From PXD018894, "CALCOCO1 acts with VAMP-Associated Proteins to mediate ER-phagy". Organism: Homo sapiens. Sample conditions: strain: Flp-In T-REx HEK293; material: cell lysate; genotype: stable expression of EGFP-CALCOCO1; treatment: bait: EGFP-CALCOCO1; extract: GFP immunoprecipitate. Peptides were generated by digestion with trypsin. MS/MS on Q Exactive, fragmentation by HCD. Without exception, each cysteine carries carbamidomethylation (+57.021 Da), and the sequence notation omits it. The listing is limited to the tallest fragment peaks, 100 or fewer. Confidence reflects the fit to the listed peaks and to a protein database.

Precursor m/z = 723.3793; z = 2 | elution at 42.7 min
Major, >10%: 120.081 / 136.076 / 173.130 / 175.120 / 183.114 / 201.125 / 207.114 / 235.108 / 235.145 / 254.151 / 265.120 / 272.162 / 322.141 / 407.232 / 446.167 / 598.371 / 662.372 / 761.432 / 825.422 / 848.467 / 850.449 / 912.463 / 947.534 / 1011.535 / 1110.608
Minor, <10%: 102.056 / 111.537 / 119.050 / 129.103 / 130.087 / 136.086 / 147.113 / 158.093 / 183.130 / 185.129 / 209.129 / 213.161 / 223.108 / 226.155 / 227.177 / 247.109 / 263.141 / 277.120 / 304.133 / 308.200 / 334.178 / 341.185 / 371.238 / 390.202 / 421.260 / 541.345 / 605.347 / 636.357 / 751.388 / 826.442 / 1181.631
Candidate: LSAYVSYGGLLM(ox)R
Reliability: high, 99%
Other candidates: none close
PTMs: oxidation on M12
Chemical formula: C65H104N16O19S
Calculated mass: 1444.7384 Da
Share of listed intensity explained: 81%
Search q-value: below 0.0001
Source protein: DNA-directed RNA polymerases I, II, and III subunit RPABC3 (POLR2H, P52434)
Location: 112-124
Organism: Homo sapiens
Order taken from the database: L1-S2, Y4-V5, G9-L10, L11-M12
What each peak is: 175.120 is y1 | 605.347 is y5 | 662.372 is y6 | 825.422 is y7 | 912.463 is y8 | 201.125 is b2 | 272.162 is b3 | 1011.535 is b10 | 158.093 is y1-NH3 | 598.371 is y6-CH4SO | 761.432 is y7-CH4SO | 848.467 is y8-CH4SO | 947.534 is y9-CH4SO | 1110.608 is y10-CH4SO | 1181.631 is y11-CH4SO | 183.114 is b2-H2O | 254.151 is b3-H2O | 173.130 is a2 | 207.114 is AY-CO internal | 227.177 is LL internal | 235.108 is AY internal | 235.145 is YV-CO internal | 263.141 is YV internal | 304.133 is SAY-H2O internal | 322.141 is SAY internal | 334.178 is AYV internal | 136.076 is Imm-Y